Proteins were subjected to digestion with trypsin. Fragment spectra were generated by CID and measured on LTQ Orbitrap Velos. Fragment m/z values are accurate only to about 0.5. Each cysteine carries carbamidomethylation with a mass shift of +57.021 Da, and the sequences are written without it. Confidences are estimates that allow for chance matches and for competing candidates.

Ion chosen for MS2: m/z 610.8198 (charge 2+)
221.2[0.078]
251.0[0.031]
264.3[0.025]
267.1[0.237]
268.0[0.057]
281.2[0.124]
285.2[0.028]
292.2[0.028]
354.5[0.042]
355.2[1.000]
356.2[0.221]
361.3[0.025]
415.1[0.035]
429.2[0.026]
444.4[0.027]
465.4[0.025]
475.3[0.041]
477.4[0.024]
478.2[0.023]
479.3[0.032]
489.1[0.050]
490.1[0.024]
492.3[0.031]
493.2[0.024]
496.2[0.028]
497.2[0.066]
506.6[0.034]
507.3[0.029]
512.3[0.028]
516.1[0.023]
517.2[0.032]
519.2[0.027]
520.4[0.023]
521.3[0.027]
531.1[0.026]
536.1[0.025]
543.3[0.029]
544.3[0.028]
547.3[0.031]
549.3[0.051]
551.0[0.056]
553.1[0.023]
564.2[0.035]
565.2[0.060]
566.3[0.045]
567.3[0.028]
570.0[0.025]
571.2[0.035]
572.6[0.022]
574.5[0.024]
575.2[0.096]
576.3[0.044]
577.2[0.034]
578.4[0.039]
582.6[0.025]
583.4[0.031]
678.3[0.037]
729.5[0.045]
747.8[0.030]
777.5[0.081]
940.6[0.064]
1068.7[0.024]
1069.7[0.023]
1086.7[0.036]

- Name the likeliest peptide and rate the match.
  K(+6)GANDGEVYQK(+6), 99%

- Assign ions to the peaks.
  y2-NH3 at 264.3, y2 at 281.2, y3 at 444.4, b5-NH3 at 475.3, b5 at 492.3, y4 at 543.3, b6 at 549.3, b7 at 678.3, y6 at 729.5, b8 at 777.5, y10 at 1086.7

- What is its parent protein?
  Proteasome subunit alpha type-3 (PRE9, P23638), residues 218 to 228.